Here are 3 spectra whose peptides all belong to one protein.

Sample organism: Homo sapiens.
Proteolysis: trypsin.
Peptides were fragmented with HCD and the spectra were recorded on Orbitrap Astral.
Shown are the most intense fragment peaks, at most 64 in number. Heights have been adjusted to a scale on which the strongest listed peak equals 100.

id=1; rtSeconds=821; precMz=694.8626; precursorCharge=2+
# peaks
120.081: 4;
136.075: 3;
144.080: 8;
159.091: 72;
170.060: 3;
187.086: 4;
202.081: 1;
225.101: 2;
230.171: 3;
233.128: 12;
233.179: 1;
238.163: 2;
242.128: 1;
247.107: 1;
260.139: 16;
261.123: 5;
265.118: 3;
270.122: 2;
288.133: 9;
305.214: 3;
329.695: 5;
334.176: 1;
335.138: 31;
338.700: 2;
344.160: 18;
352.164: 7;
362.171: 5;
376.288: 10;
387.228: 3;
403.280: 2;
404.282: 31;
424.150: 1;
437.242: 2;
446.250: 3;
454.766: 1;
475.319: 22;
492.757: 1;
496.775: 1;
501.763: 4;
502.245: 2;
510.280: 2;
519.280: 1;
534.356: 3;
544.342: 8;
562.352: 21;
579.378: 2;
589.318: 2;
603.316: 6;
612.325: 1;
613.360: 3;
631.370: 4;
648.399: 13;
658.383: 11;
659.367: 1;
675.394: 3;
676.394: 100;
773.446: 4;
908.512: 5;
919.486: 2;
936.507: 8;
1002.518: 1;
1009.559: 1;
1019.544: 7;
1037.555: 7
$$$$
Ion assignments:
352.16	y2 +WF
404.28	b1 +[+304.2071]-V
475.32	b2 +A
562.35	b3 +S
676.39	b4 +N
773.45	b5 +P
936.51	b6 +Y
1037.56	b7 +T
544.34	b3-H2O
658.38	b4-H2O
659.37	b4-NH3
919.49	b6-NH3
1019.54	b7-H2O
376.29	a1
534.36	a3
648.40	a4
908.51	a6
1009.56	a7
202.08	int SN
233.13	int PY-CO
247.11	int YT-H2O
260.14	int TW-CO
261.12	int PY
265.12	int YT
270.12	int TW-H2O
288.13	int TW
344.16	int PYT-H2O
362.17	int PYT
120.08	immonium F
136.08	immonium Y
159.09	immonium W
305.21	intact tag
Sequences that fit:
* [+304.2071]-VASNPYTWF, probability 99%

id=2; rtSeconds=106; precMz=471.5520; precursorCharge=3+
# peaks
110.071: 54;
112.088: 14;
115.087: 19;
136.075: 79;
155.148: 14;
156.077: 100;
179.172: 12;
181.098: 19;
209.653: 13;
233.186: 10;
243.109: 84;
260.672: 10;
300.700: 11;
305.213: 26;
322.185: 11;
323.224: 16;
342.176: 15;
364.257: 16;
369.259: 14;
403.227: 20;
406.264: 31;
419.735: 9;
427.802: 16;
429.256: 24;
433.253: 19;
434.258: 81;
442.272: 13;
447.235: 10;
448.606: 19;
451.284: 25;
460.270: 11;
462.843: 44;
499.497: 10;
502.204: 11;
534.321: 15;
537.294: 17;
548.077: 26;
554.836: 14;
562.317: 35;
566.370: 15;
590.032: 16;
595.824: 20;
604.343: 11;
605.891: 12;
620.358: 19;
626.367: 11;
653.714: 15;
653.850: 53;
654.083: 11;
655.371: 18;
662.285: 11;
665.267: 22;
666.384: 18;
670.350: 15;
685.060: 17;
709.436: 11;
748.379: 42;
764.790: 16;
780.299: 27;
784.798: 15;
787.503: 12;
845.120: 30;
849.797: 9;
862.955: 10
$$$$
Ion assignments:
156.08	y1 +H
243.11	y2 +S
342.18	y3 +V
502.20	y4 +C[+57.0215]
665.27	y5 +Y
780.30	y6 +D
434.26	b1 +[+304.2071]-E
562.32	b2 +Q
748.38	b4 +AD
406.26	a1
534.32	a2
110.07	immonium H
136.08	immonium Y
305.21	intact tag
Sequences that fit:
* [+304.2071]-EQADYC[+57.0215]VSH, probability 99%

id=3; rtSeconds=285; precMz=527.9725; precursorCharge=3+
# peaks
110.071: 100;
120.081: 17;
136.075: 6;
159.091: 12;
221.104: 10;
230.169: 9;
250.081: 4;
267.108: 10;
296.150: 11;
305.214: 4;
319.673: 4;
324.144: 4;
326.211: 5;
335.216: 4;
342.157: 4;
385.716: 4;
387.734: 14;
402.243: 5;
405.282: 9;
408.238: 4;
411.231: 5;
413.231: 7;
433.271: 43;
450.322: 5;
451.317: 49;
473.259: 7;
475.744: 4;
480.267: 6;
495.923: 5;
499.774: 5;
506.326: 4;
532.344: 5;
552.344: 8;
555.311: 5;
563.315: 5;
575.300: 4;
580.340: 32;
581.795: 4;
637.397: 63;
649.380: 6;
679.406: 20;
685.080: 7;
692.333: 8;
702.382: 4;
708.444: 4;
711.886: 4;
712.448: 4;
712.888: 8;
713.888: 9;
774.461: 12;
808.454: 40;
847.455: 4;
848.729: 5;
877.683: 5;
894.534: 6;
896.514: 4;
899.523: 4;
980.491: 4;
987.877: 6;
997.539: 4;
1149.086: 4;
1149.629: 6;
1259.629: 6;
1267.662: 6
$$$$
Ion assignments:
451.32	y1 +K[+304.2071]
637.40	y2 +W
774.46	y3 +H
387.73	y3²⁺
1149.63	y6 +FVE
433.27	b1 +[+304.2071]-Q
580.34	b2 +F
679.41	b3 +V
808.45	b4 +E
473.26	b5²⁺ +H
563.32	b2-NH3
405.28	a1
552.34	a2
267.11	int EH
296.15	int HW-CO
324.14	int HW
110.07	immonium H
120.08	immonium F
159.09	immonium W
305.21	intact tag
Sequences that fit:
* [+304.2071]-QFVEHWK[+304.2071], probability 99%

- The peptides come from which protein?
  Spectrin alpha chain, non-erythrocytic 1 (SPTAN1, Q13813).